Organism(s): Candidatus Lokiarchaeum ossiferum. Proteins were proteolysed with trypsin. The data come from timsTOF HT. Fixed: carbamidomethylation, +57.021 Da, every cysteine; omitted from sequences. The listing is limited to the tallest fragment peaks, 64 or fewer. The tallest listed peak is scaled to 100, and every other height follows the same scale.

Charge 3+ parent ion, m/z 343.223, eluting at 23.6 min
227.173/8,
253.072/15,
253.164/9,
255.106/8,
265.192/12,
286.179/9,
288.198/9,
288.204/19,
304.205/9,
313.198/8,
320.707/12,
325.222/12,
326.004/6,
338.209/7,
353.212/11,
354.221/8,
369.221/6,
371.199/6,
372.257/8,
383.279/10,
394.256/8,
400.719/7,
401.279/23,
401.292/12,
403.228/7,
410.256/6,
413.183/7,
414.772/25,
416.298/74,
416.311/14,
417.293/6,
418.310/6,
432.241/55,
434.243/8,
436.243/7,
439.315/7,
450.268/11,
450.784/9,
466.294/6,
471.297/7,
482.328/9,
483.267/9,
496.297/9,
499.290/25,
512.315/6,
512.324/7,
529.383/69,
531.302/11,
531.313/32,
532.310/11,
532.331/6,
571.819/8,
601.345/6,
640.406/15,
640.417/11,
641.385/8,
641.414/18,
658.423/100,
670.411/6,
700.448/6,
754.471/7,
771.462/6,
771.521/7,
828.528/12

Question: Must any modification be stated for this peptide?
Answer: Nope.

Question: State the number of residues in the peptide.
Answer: The peptide is 9 residues long.

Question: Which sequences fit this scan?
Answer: KAGIEILRK [highly likely]

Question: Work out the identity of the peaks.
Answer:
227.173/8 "int. IL",
253.072/15 "n/a",
253.164/9 "n/a",
255.106/8 "n/a",
265.192/12 "y(4)(2+)",
286.179/9 "n/a",
288.198/9 "n/a",
288.204/19 "n/a",
304.205/9 "n/a",
313.198/8 "n/a",
320.707/12 "y(5)-18(2+)",
325.222/12 "n/a",
326.004/6 "n/a",
338.209/7 "n/a",
353.212/11 "b(4)-17",
354.221/8 "b(7)-18(2+)",
369.221/6 "n/a",
371.199/6 "n/a",
372.257/8 "n/a",
383.279/10 "int. ILR",
394.256/8 "n/a",
400.719/7 "n/a",
401.279/23 "n/a",
401.292/12 "n/a",
403.228/7 "n/a",
410.256/6 "n/a",
413.183/7 "n/a",
414.772/25 "y(7)(2+)",
416.298/74 "y(3)",
416.311/14 "n/a",
417.293/6 "n/a",
418.310/6 "n/a",
432.241/55 "n/a",
434.243/8 "n/a",
436.243/7 "n/a",
439.315/7 "n/a",
450.268/11 "n/a",
450.784/9 "n/a",
466.294/6 "n/a",
471.297/7 "n/a",
482.328/9 "n/a",
483.267/9 "n/a",
496.297/9 "n/a",
499.290/25 "b(5)",
512.315/6 "n/a",
512.324/7 "n/a",
529.383/69 "y(4)",
531.302/11 "n/a",
531.313/32 "n/a",
532.310/11 "n/a",
532.331/6 "n/a",
571.819/8 "n/a",
601.345/6 "n/a",
640.406/15 "n/a",
640.417/11 "y(5)-18",
641.385/8 "n/a",
641.414/18 "n/a",
658.423/100 "y(5)",
670.411/6 "n/a",
700.448/6 "n/a",
754.471/7 "y(6)-17",
771.462/6 "n/a",
771.521/7 "y(6)",
828.528/12 "y(7)"

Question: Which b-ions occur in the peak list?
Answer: b5.